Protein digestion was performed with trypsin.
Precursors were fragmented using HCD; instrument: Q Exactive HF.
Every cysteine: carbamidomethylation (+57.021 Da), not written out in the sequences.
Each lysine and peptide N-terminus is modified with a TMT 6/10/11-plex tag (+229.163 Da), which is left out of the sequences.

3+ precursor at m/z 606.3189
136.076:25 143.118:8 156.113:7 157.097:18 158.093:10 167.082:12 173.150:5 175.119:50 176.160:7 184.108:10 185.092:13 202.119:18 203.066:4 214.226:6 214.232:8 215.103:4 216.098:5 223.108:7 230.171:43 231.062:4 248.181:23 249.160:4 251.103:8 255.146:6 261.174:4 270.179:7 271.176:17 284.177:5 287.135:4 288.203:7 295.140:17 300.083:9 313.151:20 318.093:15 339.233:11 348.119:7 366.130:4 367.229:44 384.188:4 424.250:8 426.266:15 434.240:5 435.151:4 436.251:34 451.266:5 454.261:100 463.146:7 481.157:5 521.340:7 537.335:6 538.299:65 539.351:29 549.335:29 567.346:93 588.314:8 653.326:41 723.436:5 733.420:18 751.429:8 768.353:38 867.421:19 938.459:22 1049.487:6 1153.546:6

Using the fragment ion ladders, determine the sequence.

Taking the precursor at m/z 606.3189 with its charge of 3+, we get a neutral mass of 1815.935 Da.

y series, read from the C-terminus, beginning at water plus a proton (19.018):
y1 175.119: +156.101 = R
y2 288.203: +113.084 = L/I
y3 451.266: +163.063 = Y
y4 538.299: +87.033 = S
y5 653.326: +115.027 = D
y6 768.353: +115.027 = tentatively D
y7 867.421: +99.068 = V
y8 938.459: +71.038 = A
y10 1153.546: +215.087 = a gap (could be N + T, or Q + S, in either order)
Whole peptide (MH+) minus the last y ion: 663.40 = an unread stretch

Stepping through the b ions from the N-terminus, beginning from a proton (1.007):
b1 367.229: +366.222 = H with the terminal +229.16
b2 454.261: +87.032 = S
b3 567.346: +113.085 = L/I
b5 751.429: +184.083 = a gap (could be P + S, in either order)

b 567.346 plus y 1153.546 differs from the neutral mass plus two protons by 97.06 = P
b 751.429 plus y 1153.546 differs from the neutral mass plus two protons by 87.03 = S
b 751.429 plus y 938.459 differs from the neutral mass plus two protons by 128.06 = Q

So far the sequence reads HSLPSQAV<gap 115.027>DSYLR, with masses in place of the unread parts. L stands for leucine or isoleucine, which have the same mass.

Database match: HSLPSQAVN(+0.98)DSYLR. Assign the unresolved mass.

- N(+0.98): calculated 115.027, observed 115.027
Whole peptide: calculated 1815.932 Da, measured 1815.935.

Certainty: secure, 99%
Fragment annotation: Imm-Y (136.076) | internal PS-CO (157.097) | y1-NH3 (158.093) | internal PS-H2O (167.082) | y1 (175.119) | internal PS (185.092) | internal DS (203.066) | internal VN(+0.98) (215.103) | internal SQ (216.098) | internal SY-CO (223.108) | whole tag (230.171) | internal N(+0.98)D (231.062) | internal SY (251.103) | y2-NH3 (271.176) | b3^2 (284.177) | internal SQA (287.135) | y2 (288.203) | internal PSQ-H2O (295.140) | internal N(+0.98)DS-H2O (300.083) | internal PSQ (313.151) | internal N(+0.98)DS (318.093) | a1 (339.233) | internal DSY-H2O (348.119) | internal DSY (366.130) | b1 (367.229) | internal PSQA (384.188) | a2 (426.266) | y3-NH3 (434.240) | b2-H2O (436.251) | y3 (451.266) | b2 (454.261) | internal N(+0.98)DSY (481.157) | y4 (538.299) | a3 (539.351) | b3-H2O (549.335) | b3 (567.346) | y5 (653.326) | a5 (723.436) | b5-H2O (733.420) | b5 (751.429) | y6 (768.353) | y7 (867.421) | y8 (938.459) | y9-NH3 (1049.487) | y10 (1153.546)